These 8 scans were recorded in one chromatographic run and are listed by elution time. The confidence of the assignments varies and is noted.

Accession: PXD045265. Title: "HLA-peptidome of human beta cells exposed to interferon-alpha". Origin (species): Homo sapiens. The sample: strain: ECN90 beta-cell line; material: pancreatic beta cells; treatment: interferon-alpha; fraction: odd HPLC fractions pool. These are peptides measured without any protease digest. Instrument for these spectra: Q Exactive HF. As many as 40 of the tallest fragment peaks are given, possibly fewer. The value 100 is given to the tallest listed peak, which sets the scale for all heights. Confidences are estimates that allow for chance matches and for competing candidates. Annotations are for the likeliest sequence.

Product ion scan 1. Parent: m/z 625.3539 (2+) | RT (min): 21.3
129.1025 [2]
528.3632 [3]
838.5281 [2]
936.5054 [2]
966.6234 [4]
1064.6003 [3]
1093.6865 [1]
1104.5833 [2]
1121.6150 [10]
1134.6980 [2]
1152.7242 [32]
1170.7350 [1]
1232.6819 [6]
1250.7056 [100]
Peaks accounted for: 1121.62 [y8], 129.10 [y1-H2O], 1104.58 [y8-NH3]
Proposed peptide: KIEQRERYK - uncertain, 50%; else KERLEKRYQ - outside chance, 10%
More than one sequence is compatible with the scan.
Neutral mass: 1248.693 Da

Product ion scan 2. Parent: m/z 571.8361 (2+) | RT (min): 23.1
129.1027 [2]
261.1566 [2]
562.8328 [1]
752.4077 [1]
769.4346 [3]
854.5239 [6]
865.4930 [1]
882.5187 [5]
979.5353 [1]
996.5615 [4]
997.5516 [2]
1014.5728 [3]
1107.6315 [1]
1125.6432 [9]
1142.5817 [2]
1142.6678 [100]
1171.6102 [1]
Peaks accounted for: 261.16 [y2 +NK], 769.43 [b7], 882.52 [b8 +I], 996.56 [b9 +N], 129.10 [y1-H2O], 752.41 [b7-NH3], 865.49 [b8-NH3], 979.54 [b9-NH3], 854.52 [a8], 562.83 [p-H2O^2+], 1142.67 [p]
Proposed peptide: RLKEGANINK - probable, 90%
Share of listed intensity explained: 87%
Neutral mass: 1141.658 Da

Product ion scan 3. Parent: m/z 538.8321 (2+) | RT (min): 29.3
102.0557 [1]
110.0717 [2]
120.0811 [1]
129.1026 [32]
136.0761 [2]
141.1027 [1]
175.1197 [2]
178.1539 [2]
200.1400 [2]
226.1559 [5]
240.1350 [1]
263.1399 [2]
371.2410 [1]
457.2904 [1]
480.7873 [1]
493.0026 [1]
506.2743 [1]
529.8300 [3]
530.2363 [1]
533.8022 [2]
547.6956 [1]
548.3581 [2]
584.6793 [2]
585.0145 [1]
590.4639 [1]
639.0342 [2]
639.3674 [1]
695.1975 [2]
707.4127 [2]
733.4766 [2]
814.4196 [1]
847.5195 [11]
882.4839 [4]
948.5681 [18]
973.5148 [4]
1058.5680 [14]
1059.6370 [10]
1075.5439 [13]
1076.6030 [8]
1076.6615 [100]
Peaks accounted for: 175.12 [y1 +R], 548.36 [y4 +FLI], 733.48 [y6 +GK], 847.52 [y7 +N], 948.57 [y8 +T], 529.83 [p-H2O^2+], 1076.66 [p], 120.08 [imm F]
Proposed peptide: KTNGKFLIR - probable, 90%
Share of listed intensity explained: 53%
Protein's organism: Homo sapiens
Neutral mass: 1075.650 Da

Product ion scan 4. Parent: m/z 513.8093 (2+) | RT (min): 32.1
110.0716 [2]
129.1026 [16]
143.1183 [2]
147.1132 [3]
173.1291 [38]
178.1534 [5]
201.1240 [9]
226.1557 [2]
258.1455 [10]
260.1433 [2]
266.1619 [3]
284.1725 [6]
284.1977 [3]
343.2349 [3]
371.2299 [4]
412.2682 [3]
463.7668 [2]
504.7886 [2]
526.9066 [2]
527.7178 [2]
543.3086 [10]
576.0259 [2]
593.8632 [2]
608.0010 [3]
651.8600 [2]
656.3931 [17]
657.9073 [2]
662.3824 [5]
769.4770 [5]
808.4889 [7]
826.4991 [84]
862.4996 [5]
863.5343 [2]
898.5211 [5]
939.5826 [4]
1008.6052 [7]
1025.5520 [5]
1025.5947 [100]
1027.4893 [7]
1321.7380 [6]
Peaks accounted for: 147.11 [y1 +K], 284.17 [y2 +H], 412.27 [y3 +K], 543.31 [y4 +M], 656.39 [y5 +I], 769.48 [y6 +L], 826.50 [y7 +G], 939.58 [y8 +I], 201.12 [b2 +SI], 258.15 [b3 +G], 371.23 [b4 +L], 129.10 [y1-H2O], 266.16 [y2-H2O], 862.50 [b8-H2O], 173.13 [a2], 343.23 [a4], 260.14 [int MK], 284.20 [int IGL], 110.07 [imm H]
Proposed peptide: SIGLIMKHK - secure, 99%
Share of listed intensity explained: 57%
Protein's organism: Homo sapiens
Neutral mass: 1025.604 Da

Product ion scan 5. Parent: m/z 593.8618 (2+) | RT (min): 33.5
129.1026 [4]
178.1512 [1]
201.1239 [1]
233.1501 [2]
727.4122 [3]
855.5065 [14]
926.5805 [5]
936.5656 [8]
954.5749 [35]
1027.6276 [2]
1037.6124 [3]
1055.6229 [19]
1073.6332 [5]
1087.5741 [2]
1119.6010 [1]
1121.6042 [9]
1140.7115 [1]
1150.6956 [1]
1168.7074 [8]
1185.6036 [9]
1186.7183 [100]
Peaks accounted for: 233.15 [y2 +TI], 727.41 [b6], 855.51 [b7 +K], 954.57 [b8 +V], 1055.62 [b9 +T], 936.57 [b8-H2O], 1037.61 [b9-H2O], 926.58 [a8], 1027.63 [a9], 1186.72 [p]
Proposed peptide: REKELAKVTI - probable, 90%
Share of listed intensity explained: 82%
Protein's organism: Homo sapiens
Neutral mass: 1185.709 Da

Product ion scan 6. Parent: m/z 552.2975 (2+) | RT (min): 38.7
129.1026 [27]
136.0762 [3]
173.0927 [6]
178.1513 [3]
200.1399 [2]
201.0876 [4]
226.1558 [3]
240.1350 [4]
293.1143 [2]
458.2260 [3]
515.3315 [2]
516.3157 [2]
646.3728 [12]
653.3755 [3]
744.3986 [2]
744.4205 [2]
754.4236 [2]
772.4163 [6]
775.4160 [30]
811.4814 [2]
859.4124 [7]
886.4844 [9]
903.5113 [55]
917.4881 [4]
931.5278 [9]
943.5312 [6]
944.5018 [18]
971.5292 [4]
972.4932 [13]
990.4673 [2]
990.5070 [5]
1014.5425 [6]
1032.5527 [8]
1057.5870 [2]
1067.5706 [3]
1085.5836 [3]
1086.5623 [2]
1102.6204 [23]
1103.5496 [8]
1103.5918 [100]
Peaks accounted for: 515.33 [y4], 646.37 [y5 +M], 775.42 [y6 +E], 903.51 [y7 +K], 1032.55 [y8 +E], 201.09 [b2 +AE], 458.23 [b4 +KE], 859.41 [b7 +MRN], 972.49 [b8 +L], 886.48 [y7-NH3], 1014.54 [y8-H2O], 173.09 [a2], 944.50 [a8], 1103.59 [p]
Proposed peptide: AEKEMRNLI - secure, 99%
Share of listed intensity explained: 67%
Protein's organism: Homo sapiens
Neutral mass: 1102.580 Da

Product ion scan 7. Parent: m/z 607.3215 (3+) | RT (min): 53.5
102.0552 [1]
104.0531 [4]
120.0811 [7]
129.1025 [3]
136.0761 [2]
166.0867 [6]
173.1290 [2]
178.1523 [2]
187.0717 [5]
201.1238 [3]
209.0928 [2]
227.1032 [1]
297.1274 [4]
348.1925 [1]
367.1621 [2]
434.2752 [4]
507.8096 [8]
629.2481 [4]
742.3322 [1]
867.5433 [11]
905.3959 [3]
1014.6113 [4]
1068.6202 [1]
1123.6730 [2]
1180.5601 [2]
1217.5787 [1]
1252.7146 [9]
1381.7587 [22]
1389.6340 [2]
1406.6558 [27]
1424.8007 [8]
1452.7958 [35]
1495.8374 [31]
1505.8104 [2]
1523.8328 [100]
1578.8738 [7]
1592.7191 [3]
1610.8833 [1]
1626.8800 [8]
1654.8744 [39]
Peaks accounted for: 166.09 [y1 +F], 297.13 [y2 +M], 1123.67 [b9], 1252.71 [b10 +E], 1381.76 [b11 +E], 1452.80 [b12 +A], 1523.83 [b13 +A], 1654.87 [b14 +M], 1505.81 [b13-H2O], 1424.80 [a12], 1495.84 [a13], 1626.88 [a14], 102.06 [imm E], 104.05 [imm M], 120.08 [imm F]
Proposed peptide: KRRNVELINEEAAMF - probable, 90%
Share of listed intensity explained: 73%
Protein's organism: Homo sapiens
Neutral mass: 1818.943 Da

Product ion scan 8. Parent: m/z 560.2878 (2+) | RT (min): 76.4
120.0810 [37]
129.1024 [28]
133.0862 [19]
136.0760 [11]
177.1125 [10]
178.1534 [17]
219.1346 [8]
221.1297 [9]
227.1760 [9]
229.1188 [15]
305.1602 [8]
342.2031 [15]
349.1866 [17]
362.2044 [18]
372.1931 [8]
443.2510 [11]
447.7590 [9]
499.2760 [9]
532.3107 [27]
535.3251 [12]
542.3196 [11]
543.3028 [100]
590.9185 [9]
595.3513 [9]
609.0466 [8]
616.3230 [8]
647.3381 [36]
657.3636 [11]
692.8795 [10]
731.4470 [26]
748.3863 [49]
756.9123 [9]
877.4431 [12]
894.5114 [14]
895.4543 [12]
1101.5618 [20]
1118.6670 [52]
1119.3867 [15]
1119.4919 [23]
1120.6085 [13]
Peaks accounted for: 362.20 [y3 +TNK], 532.31 [y5 +GI], 647.34 [y6 +D], 748.39 [y7 +T], 895.45 [y8 +F], 372.19 [b3 +(pyro)-QLF], 129.10 [y1-H2O], 877.44 [y8-H2O], 120.08 [imm F]
Proposed peptide: (pyro)-QLFTDGITNK - secure, 99%
Share of listed intensity explained: 30%
Protein's organism: Homo sapiens
Neutral mass: 1118.561 Da